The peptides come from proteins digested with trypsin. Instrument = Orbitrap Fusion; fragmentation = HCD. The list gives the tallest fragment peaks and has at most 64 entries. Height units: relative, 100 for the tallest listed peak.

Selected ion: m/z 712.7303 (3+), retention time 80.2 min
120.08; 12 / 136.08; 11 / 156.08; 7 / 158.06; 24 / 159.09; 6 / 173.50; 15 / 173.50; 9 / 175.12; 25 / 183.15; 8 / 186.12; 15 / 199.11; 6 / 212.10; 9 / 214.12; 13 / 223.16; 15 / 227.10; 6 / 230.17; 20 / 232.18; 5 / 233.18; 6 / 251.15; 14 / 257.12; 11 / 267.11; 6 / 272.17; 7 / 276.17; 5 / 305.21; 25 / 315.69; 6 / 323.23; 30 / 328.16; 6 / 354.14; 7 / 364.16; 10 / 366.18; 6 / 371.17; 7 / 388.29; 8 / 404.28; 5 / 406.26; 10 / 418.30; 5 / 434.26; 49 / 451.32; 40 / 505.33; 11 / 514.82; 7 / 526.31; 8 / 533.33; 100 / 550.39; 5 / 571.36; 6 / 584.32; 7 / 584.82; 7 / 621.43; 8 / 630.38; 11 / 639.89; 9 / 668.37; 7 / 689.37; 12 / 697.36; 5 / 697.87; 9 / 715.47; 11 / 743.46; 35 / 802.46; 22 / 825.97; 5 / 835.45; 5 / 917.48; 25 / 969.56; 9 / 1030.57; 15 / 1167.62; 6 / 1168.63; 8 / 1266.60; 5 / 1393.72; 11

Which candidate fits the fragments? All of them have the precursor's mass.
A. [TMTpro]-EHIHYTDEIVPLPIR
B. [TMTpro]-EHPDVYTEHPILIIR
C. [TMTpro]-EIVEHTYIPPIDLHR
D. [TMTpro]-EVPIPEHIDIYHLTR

Answer: D, [TMTpro]-EVPIPEHIDIYHLTR. The matched b and y ions number 4 for A, 3 for B, 2 for C and 16 for D.

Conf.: firm
Peak identities: 136.08 (imm Y) | 175.12 (y1) | 186.12 (y3-H2O++) | 199.11 (internal PE-CO) | 223.16 (internal HI-CO) | 227.10 (internal PE) | 251.15 (internal HI) | 267.11 (internal EH) | 276.17 (y2) | 305.21 (intact tag) | 364.16 (internal PEH) | 366.18 (internal HID) | 406.26 (a1) | 434.26 (b1) | 505.33 (a2) | 526.31 (y4) | 533.33 (b2) | 584.32 (y9++) | 584.82 (y9++ iso1) | 630.38 (b3) | 689.37 (y5) | 697.36 (y11++) | 697.87 (y11++ iso1) | 715.47 (a4) | 743.46 (b4) | 802.46 (y6) | 917.48 (y7) | 969.56 (b6) | 1030.57 (y8) | 1167.62 (y9) | 1168.63 (y9 iso1) | 1393.72 (y11)